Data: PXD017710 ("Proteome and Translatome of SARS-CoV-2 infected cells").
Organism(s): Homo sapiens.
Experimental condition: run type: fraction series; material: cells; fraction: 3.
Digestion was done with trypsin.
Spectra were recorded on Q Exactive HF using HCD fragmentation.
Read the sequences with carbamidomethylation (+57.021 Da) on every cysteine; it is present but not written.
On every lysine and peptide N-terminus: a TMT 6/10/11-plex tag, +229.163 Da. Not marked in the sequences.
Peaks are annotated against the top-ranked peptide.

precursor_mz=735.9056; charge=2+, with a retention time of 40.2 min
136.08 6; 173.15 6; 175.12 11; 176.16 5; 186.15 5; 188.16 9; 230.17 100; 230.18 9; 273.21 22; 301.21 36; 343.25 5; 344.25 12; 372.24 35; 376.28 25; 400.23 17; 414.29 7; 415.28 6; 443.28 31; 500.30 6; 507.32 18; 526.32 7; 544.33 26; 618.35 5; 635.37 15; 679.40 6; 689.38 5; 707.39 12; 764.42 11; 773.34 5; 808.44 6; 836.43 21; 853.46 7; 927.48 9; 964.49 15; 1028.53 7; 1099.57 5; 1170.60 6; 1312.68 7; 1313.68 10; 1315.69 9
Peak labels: {"y1 +K": 376.28, "y2 +M": 507.32, "y3 +Q": 635.37, "y4 +E": 764.42, "y5 +Y": 927.48, "y6 +T": 1028.53, "y7 +A": 1099.57, "y8 +A": 1170.60, "b1 +A": 301.21, "b2 +A": 372.24, "b3 +A": 443.28, "b4 +T": 544.33, "b5 +Y": 707.39, "b6 +E": 836.43, "b7 +Q": 964.49, "y3-NH3": 618.35, "b4-H2O": 526.32, "b5-H2O": 689.38, "a1": 273.21, "a2": 344.25, "a3": 415.28, "a5": 679.40, "a6": 808.44, "imm. Y": 136.08, "whole tag": 230.17}
Leading candidate: AAATYEQMK
Match confidence: firm
Molecular formula: C59[13C]8H109N13[15N]2O19S | Monoisotopic mass: 1469.7954 Da | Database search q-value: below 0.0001 | Order not shown by the fragments: none